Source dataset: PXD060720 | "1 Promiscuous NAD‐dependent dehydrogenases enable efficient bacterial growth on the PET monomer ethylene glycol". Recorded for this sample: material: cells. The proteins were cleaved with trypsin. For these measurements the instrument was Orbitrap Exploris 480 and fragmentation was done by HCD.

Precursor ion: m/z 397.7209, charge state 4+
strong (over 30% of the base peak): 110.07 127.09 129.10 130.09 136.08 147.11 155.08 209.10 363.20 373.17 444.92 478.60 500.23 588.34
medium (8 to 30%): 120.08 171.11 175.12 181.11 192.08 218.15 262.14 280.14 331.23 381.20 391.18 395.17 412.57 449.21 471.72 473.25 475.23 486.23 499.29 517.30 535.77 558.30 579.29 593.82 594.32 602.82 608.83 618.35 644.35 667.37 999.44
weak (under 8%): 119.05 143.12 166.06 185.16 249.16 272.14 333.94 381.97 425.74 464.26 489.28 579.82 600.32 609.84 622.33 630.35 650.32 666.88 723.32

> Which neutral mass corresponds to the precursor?
The expression (m/z − 1.00728) × 4 evaluates to 1586.854 Da.

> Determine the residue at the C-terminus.
Lysine [K].

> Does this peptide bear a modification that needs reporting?
No, none.

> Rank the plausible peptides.
1. GPTPPERPRPDVAAK	0.99

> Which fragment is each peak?
127.09 a2, 129.10 y1-H2O, 130.09 y1-NH3, 147.11 y1, 155.08 b2, 218.15 y2, 333.94 y12(4+), 412.57 y11(3+), 444.92 y12(3+), 478.60 y13(3+), 618.35 y11(2+), 666.88 y12(2+)